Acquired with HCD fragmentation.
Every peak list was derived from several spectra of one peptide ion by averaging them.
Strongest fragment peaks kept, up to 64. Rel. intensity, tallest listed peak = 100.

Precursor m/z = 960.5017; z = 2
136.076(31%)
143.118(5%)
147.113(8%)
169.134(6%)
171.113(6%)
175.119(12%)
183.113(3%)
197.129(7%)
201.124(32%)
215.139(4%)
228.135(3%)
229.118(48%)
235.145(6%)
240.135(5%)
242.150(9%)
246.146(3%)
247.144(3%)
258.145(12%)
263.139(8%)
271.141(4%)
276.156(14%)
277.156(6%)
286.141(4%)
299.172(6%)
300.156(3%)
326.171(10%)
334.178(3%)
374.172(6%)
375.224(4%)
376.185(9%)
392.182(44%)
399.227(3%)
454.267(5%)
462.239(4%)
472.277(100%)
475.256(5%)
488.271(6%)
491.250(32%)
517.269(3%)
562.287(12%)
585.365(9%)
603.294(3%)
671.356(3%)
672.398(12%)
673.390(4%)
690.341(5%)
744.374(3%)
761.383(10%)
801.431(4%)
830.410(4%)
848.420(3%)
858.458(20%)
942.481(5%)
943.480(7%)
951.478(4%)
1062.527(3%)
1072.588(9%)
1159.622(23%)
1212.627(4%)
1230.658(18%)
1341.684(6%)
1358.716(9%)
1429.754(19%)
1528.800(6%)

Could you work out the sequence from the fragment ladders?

In neutral form, the 2+ precursor at m/z 960.5017 has a mass of 1918.989 Da.

y ladder, starting at 19.018 for water plus a proton, read from the C-terminus:
y1 147.113: +128.095 = K
y2 276.156: +129.043 = E
y3 375.224: +99.068 = V
y4 472.277: +97.053 = P
y5 585.365: +113.088 = L/I
y6 672.398: +87.033 = S
y7 801.431: +129.033 = E
y8 858.458: +57.027 = G
y10 1072.588: +214.130 = possibly L/I + T
y11 1159.622: +87.034 = S
y12 1230.658: +71.036 = A
y13 1358.716: +128.058 = Q
y14 1429.754: +71.038 = A
MH+ minus the last y ion: 490.24 = a gap, left open

The b-ion series, read from the N-terminus, with a start of 1.007 (one proton):
b2 229.118: +228.111 = possibly D + L/I, or E + V, or M + P
b3 392.182: +163.064 = maybe Y
b4 491.250: +99.068 = V
b5 562.287: +71.037 = A
b6 690.341: +128.054 = Q
b7 761.383: +71.042 = A
b8 848.420: +87.037 = S

The steps fix [228.111 Da][163.064 Da]VAQAS[214.130 Da]GESLPVEK, where a mass stands for residues that they leave open. L is written for L/I.

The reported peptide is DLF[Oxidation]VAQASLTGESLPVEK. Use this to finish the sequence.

- DL: calculated 228.111, observed 228.111
- F[Oxidation]: calculated 163.063, observed 163.064
- LT: calculated 214.132, observed 214.130
Its calculated mass is 1918.989 Da, and the precursor gives 1918.989.

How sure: confident
Annotation: 143.118 [internal VA-CO] | 147.113 [y1] | 169.134 [internal PV-CO] | 171.113 [internal VA] | 197.129 [internal PV] | 201.124 [a2] | 215.139 [internal LT] | 229.118 [b2] | 235.145 [internal F[Oxidation]V-CO] | 258.145 [y2-H2O] | 263.139 [internal F[Oxidation]V] | 271.141 [internal AQA] | 276.156 [y2] | 277.156 [internal LF[Oxidation]] | 299.172 [internal VAQ] | 326.171 [internal PVE] | 334.178 [internal F[Oxidation]VA] | 374.172 [b3-H2O] | 375.224 [y3] | 392.182 [b3] | 454.267 [y4-H2O] | 462.239 [internal F[Oxidation]VAQ] | 472.277 [y4] | 491.250 [b4] | 562.287 [b5] | 585.365 [y5] | 672.398 [y6] | 673.390 [y6 M+1] | 690.341 [b6] | 761.383 [b7] | 801.431 [y7] | 830.410 [b8-H2O] | 848.420 [b8] | 858.458 [y8] | 942.481 [y9-NH3] | 943.480 [b9-H2O] | 1072.588 [y10] | 1159.622 [y11] | 1230.658 [y12] | 1341.684 [y13-NH3] | 1358.716 [y13] | 1429.754 [y14]